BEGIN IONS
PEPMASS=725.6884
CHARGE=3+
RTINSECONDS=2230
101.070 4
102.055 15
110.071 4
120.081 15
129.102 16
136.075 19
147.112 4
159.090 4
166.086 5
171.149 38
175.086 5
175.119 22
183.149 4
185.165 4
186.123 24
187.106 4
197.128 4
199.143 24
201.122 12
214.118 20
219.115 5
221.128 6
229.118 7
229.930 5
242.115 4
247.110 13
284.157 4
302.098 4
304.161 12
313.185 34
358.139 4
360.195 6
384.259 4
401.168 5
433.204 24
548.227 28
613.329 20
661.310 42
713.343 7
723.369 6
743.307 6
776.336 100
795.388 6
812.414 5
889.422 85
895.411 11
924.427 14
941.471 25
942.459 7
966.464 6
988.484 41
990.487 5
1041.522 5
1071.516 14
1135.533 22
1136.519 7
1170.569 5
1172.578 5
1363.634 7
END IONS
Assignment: VVNVGDEVEVM(+15.99)VLDIDEER (99%)
Share of listed intensity explained: 75%
Protein match: 30S ribosomal protein S1 (VC_1915, Q9KQT3)
Location: 321-339
Taxon: Vibrio cholerae
Order taken from the database: V4-E7
Peak annotations: imm(E) = 102.055, a2 = 171.149, y1 = 175.119, internal VN-CO = 186.123, b2 = 199.143, internal EV-CO = 201.122, internal VN = 214.118, internal VM(+15.99)-CO = 219.115, internal EV = 229.118, internal VM(+15.99) = 247.110, internal GDE = 302.098, y2 = 304.161, b3 = 313.185, internal M(+15.99)VL = 360.195, internal VGDE = 401.168, y3 = 433.204, y4 = 548.227, y5 = 661.310, b7 = 713.343, y6 = 776.336, b8-NH3 = 795.388, b8 = 812.414, y7 = 889.422, b9-NH3 = 924.427, b9 = 941.471, y8 = 988.484, y9 = 1135.533, y11 = 1363.634

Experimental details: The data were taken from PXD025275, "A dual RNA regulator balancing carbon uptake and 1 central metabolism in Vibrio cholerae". Taxon: Vibrio cholerae O1 biovar El Tor str. N16961. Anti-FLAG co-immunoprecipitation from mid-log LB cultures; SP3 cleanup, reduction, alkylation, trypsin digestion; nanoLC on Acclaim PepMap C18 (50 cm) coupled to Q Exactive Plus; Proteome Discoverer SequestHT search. Conditions of this sample: material: cell lysate immunoprecipitate; genotype: wild type with SPA-tagged vcdP over-expression plasmid; treatment: anti-FLAG pull-down; medium: LB; time: mid-log phase. For digestion, trypsin was used. The fragmentation method was HCD, and the measurements were made on Q Exactive Plus.